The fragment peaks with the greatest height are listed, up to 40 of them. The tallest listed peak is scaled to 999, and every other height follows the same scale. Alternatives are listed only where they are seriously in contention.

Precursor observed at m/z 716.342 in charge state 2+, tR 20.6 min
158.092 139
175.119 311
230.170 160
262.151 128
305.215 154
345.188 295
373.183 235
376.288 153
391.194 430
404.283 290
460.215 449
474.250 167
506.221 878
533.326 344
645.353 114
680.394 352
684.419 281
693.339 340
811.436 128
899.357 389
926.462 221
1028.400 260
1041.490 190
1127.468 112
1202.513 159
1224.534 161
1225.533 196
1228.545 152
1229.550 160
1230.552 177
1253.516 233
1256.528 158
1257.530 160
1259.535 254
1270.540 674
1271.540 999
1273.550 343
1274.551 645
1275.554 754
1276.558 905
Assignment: [TMTpro]-VEFMDDT[Formyl]SR (prob. 70%) or [TMTpro]-VEFMDDTS[Formyl]R (prob. 20%)
From protein: Small ribosomal subunit protein eS28 (Rps28, P62858)
Position in protein: 32-40
Peak assignments under the best match:
mz,ion
158.092,y1-NH3
175.119,y1
262.151,y2
305.215,intact tag
373.183,y3-H2O
376.288,a1
391.194,y3
404.283,b1
506.221,y4
533.326,b2
680.394,b3
811.436,b4
899.357,y7
926.462,b5
1028.400,y8
1041.490,b6

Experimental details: Derived from Mus musculus. Conditions of this sample: multiplex: pooled TMTpro-16plex channels of mixed experimental conditions. Enzyme used for proteolysis: trypsin. These are HCD spectra acquired on Orbitrap Eclipse.